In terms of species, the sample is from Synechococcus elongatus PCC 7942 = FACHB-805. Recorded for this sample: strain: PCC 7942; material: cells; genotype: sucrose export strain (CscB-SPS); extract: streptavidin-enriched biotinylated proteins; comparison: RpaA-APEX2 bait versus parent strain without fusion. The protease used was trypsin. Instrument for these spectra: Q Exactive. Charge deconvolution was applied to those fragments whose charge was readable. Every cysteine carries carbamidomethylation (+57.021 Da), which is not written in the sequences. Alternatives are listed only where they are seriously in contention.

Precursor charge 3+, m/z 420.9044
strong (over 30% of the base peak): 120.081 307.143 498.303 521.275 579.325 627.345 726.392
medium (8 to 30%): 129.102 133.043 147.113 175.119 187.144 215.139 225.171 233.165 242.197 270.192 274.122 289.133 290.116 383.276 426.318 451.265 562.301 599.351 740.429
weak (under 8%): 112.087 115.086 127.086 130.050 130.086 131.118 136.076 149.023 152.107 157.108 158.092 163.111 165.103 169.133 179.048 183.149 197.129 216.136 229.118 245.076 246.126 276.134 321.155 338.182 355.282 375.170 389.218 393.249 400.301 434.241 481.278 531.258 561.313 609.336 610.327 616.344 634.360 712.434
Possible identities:
- RILDELTLCK	secure
Modifications: only the fixed ones; Molecular formula: C54H97N15O17S; Theoretical neutral mass: 1259.6908 Da; Mass error: +0.5 ppm; Intensity explained: 66%; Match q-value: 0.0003
Assigned peaks: {"R-17 immonium": 112.087, "b2-17(2+)": 127.086, "y1-18": 129.102, "y1-17": 130.086, "C(cam) immonium": 133.043, "y1": 147.113, "int LT-28": 187.144, "int LT-18": 197.129, "int LT": 215.139, "int LD": 229.118, "a2": 242.197, "int DE": 245.076, "int LC-28": 246.126, "b2": 270.192, "int LC": 274.122, "y2-18": 289.133, "y2-17": 290.116, "y2": 307.143, "a3": 355.282, "int TLC": 375.170, "b3": 383.276, "b4-17": 481.278, "b4": 498.303, "y4": 521.275, "a5": 599.351, "b5-18": 609.336, "y5-18": 616.344, "b5": 627.345, "y5": 634.360, "a6": 712.434, "b6": 740.429}